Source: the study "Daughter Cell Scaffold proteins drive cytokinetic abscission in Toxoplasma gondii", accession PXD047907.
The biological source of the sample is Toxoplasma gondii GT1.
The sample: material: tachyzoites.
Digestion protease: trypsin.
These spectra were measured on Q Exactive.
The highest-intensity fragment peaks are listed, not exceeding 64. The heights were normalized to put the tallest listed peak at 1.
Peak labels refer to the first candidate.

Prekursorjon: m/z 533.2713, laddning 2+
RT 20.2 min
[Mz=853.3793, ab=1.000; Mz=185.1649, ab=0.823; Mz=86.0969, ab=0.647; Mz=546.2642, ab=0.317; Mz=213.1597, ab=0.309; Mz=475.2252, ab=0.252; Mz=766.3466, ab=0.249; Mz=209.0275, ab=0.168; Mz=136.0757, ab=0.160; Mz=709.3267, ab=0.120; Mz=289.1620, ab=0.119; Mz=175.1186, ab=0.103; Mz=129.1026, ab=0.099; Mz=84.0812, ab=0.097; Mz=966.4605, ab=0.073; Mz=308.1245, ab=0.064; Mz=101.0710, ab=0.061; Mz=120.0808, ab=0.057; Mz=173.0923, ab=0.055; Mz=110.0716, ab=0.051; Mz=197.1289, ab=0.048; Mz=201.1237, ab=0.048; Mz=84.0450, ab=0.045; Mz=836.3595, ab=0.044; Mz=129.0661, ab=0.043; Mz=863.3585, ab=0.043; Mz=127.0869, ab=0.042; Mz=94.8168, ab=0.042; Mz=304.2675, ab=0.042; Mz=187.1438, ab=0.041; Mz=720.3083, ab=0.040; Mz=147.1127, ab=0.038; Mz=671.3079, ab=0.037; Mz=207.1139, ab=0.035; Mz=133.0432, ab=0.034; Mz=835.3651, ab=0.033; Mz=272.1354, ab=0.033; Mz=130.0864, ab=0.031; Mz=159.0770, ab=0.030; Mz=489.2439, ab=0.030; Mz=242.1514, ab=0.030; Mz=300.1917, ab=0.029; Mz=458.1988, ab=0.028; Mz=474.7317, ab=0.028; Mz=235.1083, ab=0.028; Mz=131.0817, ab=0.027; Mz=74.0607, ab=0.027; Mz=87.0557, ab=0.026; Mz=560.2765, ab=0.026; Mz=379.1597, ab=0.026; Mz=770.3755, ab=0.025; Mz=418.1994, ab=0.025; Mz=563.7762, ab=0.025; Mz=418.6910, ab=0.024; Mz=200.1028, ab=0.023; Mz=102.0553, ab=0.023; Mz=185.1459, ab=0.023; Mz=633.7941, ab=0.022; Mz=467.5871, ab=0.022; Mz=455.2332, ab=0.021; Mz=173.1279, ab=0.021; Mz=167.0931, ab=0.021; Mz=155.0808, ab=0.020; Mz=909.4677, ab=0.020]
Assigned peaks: 175.1186 = y(1) +R, 289.1620 = y(2) +N, 418.1994 = y(3) +E, 475.2252 = y(4) +G, 546.2642 = y(5) +A, 709.3267 = y(6) +Y, 766.3466 = y(7) +G, 853.3793 = y(8) +S, 966.4605 = y(9) +L, 213.1597 = b(2) +VL, 300.1917 = b(3) +S, 272.1354 = y(2)-NH3, 458.1988 = y(4)-NH3, 835.3651 = y(8)-H2O, 836.3595 = y(8)-NH3, 474.7317 = y(9)-H2O++, 185.1649 = a(2), 101.0710 = int. AG-CO, 129.0661 = int. AG, 173.1279 = int. LS-CO, 201.1237 = int. LS, 207.1139 = int. YA-CO, 235.1083 = int. YA, 308.1245 = int. SGY, 379.1597 = int. SGYA, 84.0450 = imm E-H2O, 86.0969 = imm L/I, 87.0557 = imm N, 102.0553 = imm E, 136.0757 = imm Y
Assignment: VLSGYAGENR (0.99)
PTMs: none
Chemical formula: C45H72N14O16
Theoretical neutral mass: 1064.5251 Da
Precursor mass error: +2.8 ppm
Matched intensity: 78%
Cleavages seen: 9 of 9
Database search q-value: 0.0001
Protein match: Putative aminopeptidase n (TGGT1_224460, S7UWT6)
Protein's organism: Toxoplasma gondii
Precursor neutral mass: 1064.528 Da
Order not shown by the fragments: none